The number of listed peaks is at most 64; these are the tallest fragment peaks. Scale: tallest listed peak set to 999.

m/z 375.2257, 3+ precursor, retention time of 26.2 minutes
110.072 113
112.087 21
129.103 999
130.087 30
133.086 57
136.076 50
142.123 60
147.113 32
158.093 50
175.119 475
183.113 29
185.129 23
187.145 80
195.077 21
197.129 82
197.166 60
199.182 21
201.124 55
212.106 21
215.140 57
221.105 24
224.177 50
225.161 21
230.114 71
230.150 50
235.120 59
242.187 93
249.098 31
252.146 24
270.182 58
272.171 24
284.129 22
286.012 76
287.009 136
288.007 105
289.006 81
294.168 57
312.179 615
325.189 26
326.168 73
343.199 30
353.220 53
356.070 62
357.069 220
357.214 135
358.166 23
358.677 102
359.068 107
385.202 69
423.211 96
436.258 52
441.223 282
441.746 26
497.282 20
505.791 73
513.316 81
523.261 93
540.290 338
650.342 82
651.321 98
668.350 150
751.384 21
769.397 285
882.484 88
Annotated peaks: {"175.119": "y1+ +R", "312.179": "y2+ +H", "441.223": "y3+ +E", "540.290": "y4+ +V", "668.350": "y5+ +Q", "769.397": "y6+ +T", "385.202": "y6++", "882.484": "y7+ +L", "441.746": "y7++", "505.791": "y8++ +K", "242.187": "b2+ +IK", "158.093": "y1-NH3+", "294.168": "y2-H2O+", "423.211": "y3-H2O+", "212.106": "y3-H2O++", "523.261": "y4-NH3+", "650.342": "y5-H2O+", "651.321": "y5-NH3+", "326.168": "y5-NH3++", "751.384": "y6-H2O+", "497.282": "y8-NH3++", "224.177": "b2-H2O+", "225.161": "b2-NH3+", "187.145": "LT-CO internal", "197.129": "LT-H2O internal", "215.140": "LT internal", "230.114": "TQ internal", "325.189": "LTQ-H2O internal", "343.199": "LTQ internal", "110.072": "imm. H", "112.087": "imm. R-NH3"}
Hits: {"IKLTQVEHR": "99%"}
PTMs: none | Share of listed intensity explained: 55% | From protein: Pigment epithelium-derived factor (SERPINF1, P36955) | Position in protein: 351-359 | Species: Homo sapiens | Order not fixed by the main ion series: none

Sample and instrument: The sample comes from Homo sapiens. Fragmented by HCD.